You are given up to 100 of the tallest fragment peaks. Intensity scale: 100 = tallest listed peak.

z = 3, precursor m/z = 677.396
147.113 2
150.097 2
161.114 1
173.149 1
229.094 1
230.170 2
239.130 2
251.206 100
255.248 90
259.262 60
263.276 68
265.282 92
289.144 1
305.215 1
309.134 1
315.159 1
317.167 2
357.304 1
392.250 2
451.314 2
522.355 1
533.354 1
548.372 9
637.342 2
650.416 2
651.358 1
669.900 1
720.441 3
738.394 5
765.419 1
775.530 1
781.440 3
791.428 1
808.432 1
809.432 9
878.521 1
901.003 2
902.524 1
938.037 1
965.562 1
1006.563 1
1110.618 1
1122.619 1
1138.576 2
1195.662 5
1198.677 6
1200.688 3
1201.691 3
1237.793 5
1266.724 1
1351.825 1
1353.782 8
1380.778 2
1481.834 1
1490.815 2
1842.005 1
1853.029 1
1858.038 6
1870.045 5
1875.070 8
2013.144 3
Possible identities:
#1 (+304.21)-K(+304.21)GETNQNQAK(+304.21) | 90%
Molecular formula: C68[13C]21H151N19[15N]6O27
Calculated monoisotopic mass: 2029.1738 Da
Intensity explained: 3%
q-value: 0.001
Observed mass: 2029.166 Da
Residues whose order the peaks leave open: K1-T4, N5-Q6
Peak identities: 305.215 is tag ion | 451.314 is y1 | 522.355 is y2 | 650.416 is y3 | 781.440 is b9-H2O 2+ | 1006.563 is y6 | 1266.724 is b6 | 1380.778 is b7 | 1490.815 is b8-H2O

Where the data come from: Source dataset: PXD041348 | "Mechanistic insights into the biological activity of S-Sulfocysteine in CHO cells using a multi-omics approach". The sample material stems from Cricetulus griseus. Sample conditions: run type: fraction series; strain: CHO-K1 GS; material: cells; extract: tryptic peptides, high pH reversed-phase fraction; fraction: fraction 3. The digesting enzyme was trypsin. Instrument | timsTOF Pro.